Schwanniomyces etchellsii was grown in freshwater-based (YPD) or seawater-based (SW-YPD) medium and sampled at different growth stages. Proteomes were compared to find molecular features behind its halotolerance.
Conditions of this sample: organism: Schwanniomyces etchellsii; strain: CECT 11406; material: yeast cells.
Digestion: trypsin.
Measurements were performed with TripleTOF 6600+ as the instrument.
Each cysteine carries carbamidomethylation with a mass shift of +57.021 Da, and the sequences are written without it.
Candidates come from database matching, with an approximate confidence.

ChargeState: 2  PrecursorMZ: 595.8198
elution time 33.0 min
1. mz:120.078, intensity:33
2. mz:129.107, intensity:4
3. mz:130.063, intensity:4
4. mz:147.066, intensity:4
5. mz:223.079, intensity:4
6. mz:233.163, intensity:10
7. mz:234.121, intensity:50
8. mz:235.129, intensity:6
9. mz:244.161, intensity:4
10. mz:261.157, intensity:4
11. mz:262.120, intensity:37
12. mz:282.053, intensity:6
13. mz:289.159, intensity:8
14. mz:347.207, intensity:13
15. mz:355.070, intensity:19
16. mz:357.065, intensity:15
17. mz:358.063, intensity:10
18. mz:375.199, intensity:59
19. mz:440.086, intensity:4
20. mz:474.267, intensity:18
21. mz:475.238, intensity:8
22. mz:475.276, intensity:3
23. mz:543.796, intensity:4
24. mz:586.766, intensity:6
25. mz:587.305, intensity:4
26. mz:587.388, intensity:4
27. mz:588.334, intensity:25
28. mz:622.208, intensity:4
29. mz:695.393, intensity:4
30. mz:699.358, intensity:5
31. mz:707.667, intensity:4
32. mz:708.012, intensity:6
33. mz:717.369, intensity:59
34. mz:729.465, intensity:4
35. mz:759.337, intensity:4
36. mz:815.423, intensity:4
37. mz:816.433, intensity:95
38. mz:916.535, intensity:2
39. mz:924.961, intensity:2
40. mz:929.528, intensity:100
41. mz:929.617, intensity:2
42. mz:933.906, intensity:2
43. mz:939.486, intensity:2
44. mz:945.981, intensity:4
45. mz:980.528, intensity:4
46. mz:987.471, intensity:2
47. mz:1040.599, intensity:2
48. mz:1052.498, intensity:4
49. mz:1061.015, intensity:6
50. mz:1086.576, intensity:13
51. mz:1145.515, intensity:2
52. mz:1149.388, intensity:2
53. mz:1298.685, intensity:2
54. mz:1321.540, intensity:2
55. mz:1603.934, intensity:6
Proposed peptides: {"NFLVELWNR": "firm"}
Monoisotopic mass: 1189.6244 Da
Matched intensity: 74%
Bond coverage: 6 of 8
Measured neutral mass: 1189.625 Da
Labelled peaks: {"y2": 289.16, "y3": 475.24, "y4": 588.33, "y5": 717.37, "y6": 816.43, "y7": 929.53, "b2": 262.12, "b3": 375.20, "b4": 474.27, "b6-17": 699.36, "a2": 234.12, "a3": 347.21, "precursor-17^2": 587.31, "internal FL-28": 233.16, "internal FL": 261.16, "imm(F)": 120.08}